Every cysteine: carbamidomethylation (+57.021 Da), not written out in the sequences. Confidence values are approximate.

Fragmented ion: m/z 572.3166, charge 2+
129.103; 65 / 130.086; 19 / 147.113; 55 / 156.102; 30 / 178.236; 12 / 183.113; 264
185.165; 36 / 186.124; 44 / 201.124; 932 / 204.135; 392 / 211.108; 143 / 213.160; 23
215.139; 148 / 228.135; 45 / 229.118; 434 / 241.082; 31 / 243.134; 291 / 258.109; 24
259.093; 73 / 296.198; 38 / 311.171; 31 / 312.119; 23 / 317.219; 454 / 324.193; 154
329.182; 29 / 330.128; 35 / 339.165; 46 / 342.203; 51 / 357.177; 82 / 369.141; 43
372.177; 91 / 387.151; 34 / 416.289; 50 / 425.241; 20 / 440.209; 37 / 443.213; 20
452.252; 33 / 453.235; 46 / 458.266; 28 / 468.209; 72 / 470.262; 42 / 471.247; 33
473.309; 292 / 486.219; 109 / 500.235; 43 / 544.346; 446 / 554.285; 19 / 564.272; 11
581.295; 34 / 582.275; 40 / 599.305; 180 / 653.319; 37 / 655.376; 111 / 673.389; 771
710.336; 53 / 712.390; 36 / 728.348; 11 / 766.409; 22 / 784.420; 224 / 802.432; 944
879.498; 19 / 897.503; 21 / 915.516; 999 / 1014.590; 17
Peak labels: 915.516 y9 | 802.432 y8 | 201.124 a2 | 673.389 y7 | 317.219 y3 | 544.346 y6 | 229.118 b2 | 204.135 y2 | 473.309 y5 | 243.134 internal-LE | 784.420 y8-H2O | 324.193 b3-H2O | 215.139 internal-LE-CO | 211.108 b2-H2O | 655.376 y7-H2O | 372.177 internal-LEE | 357.177 internal-EAGV | 259.093 internal-EE | 129.103 y1-H2O | 147.113 y1 | 710.336 b7-H2O | 342.203 b3 | 416.289 y4 | 453.235 b4-H2O | 228.135 internal-AGV | 186.124 y2-H2O | 582.275 b5-H2O | 653.319 b6-H2O | 185.165 internal-VL-CO | 330.128 internal-EEA | 387.151 internal-EEAG | 471.247 b4 | 241.082 internal-EE-H2O | 458.266 y9++ | 258.109 internal-EAG | 213.160 internal-VL | 312.119 internal-EEA-H2O | 897.503 y9-H2O | 443.213 internal-LEEA | 130.086 y1-NH3 | 1014.590 y10 | 728.348 b7
Leading candidate: EVLEEAGVIGK (very strong, 99%)
Monoisotopic mass: 1142.6183 Da; Precursor error: +0.3 ppm; Bonds covered: 10 of 10; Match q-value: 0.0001; Protein's organism: Spodoptera frugiperda; Neutral mass: 1142.619 Da; Residues whose order the peaks leave open: none

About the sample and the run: Organisms in this study: Spodoptera frugiperda and Trichoplusia ni. Sample details: strain: High Five; material: cells; extract: tryptic peptides, high pH reversed-phase prefractionated; method: MaxQuant Andromeda peak list, HCD FTMS. Digestion of the proteins employed trypsin. Fragment m/z values are singly charged equivalents where a charge could be assigned, and as recorded otherwise.